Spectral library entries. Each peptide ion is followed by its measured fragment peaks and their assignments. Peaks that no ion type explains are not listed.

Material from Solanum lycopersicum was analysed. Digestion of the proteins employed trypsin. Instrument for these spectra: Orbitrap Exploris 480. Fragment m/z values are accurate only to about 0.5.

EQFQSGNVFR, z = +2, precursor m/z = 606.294
```
  '120.2','24' "immonium F"
  '175.2','21' "y1"
  '230.1','7' "a2"
  '240.1','35' "b2-H2O"
  '258.1','18' "b2"
  '305.2','6' "y2-NH3"
  '322.2','19' "y2"
  '387.1','22' "b3-H2O"
  '405.1','5' "b3"
  '421.2','8' "y3"
  '535.3','12' "y4"
  '536.1','5' "y4 isotope"
  '575.2','5' "y5-NH3"
  '592.3','40' "y5"
  '593.2','8' "y5 isotope"
  '679.4','100' "y6"
  '680.3','24' "y6 isotope"
  '789.4','9' "y7-H2O"
  '790.4','38' "y7-NH3"
  '807.4','53' "y7"
  '808.4','22' "y7 isotope"
  '937.5','6' "y8-NH3"
  '954.5','84' "y8"
  '955.5','38' "y8 isotope"
  '1065.5','6' "y9-NH3"
```
Conf.: very high, 99%

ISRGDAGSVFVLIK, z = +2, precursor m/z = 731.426
```
  '120.2','18' "immonium F"
  '129.1','17' "y1-H2O"
  '147.1','32' "y1"
  '242.1','34' "y2-H2O"
  '260.2','34' "y2"
  '373.3','22' "y3"
  '422.2','16' "b9++"
  '472.3','8' "y4"
  '496.0','29' "b10++"
  '529.3','14' "b5"
  '545.4','18' "b11++"
  '601.8','9' "b12++"
  '726.3','7' "b8-H2O"
  '744.4','14' "b8"
  '815.4','15' "a9"
  '843.4','69' "b9"
  '844.4','18' "b9 isotope"
  '962.5','19' "a10"
  '990.5','100' "b10"
  '991.5','34' "b10 isotope"
  '1089.6','92' "b11"
  '1090.5','42' "b11 isotope"
  '1202.6','84' "b12"
  '1203.6','34' "b12 isotope"
  '1287.7','25' "a13"
  '1315.7','18' "b13"
  '1316.7','10' "b13 isotope"
```
Conf.: very high, 99%

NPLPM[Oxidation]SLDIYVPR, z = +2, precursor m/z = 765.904
```
  '175.1','4' "y1"
  '184.1','3' "a2"
  '195.0','6' "b2-NH3"
  '212.1','13' "b2"
  '255.2','5' "y2-NH3"
  '272.1','14' "y2"
  '307.2','7' "b3-H2O"
  '308.1','29' "b3-NH3"
  '325.1','22' "b3"
  '371.3','5' "y3"
  '534.3','7' "y4"
  '555.3','4' "y9++"
  '603.9','22' "y10++"
  '647.3','23' "y5"
  '648.4','4' "y5 isotope"
  '762.5','11' "y6"
  '875.5','5' "y7"
  '962.5','18' "y8"
  '963.5','5' "y8 isotope"
  '1109.6','4' "y9"
  '1142.6','100' "b10-H2O"
  '1143.6','43' "b10-H2O isotope"
  '1206.6','40' "y10"
  '1207.7','16' "y10 isotope"
  '1319.7','3' "y11"
```
Conf.: very high, 99%